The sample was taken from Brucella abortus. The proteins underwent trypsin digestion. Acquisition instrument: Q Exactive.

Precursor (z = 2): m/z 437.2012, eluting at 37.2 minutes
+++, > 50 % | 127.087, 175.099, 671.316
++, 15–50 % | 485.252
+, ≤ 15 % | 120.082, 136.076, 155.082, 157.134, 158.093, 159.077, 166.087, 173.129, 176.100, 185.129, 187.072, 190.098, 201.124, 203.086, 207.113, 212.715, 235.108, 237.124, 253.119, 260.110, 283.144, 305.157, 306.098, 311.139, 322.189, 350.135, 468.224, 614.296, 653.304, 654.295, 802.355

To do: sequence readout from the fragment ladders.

For precursor m/z 437.2012 and charge 2+: neutral mass 872.388 Da.

With water plus a proton (19.018) as the starting point, the y ladder from the C-terminus reads:
y2 322.189: +303.171 = a gap (could be F + R, in either order)
y3 485.252: +163.063 = Y
y4 614.296: +129.044 = E
y5 671.316: +57.020 = G
y6 802.355: +131.039 = M
MH+ exceeds the last y ion by 71.04, corresponding to A

The b ladder begins at 1.007 (a proton) and is read from the N-terminus:
b2 203.086: +202.079 = a gap (could be A + M, or D + S, or T + T, in either order)
b3 260.110: +57.024 = G

That gives AMGEY(303.171 Da); these steps do not settle the rest.

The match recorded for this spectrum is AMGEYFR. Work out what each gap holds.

Gap 303.171 -> FR (303.170)
Its calculated mass is 872.385 Da, and the precursor gives 872.388.

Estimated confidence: 0.99
Marked peaks: 322.189 y2 +FR; 485.252 y3 +Y; 614.296 y4 +E; 671.316 y5 +G; 802.355 y6 +M; 203.086 b2 +AM; 260.110 b3 +G; 158.093 y1-NH3; 468.224 y3-NH3; 653.304 y5-H2O; 654.295 y5-NH3; 159.077 int(GE-CO); 187.072 int(GE); 283.144 int(YF-CO); 311.139 int(YF); 350.135 int(GEY); 120.082 immonium F; 136.076 immonium Y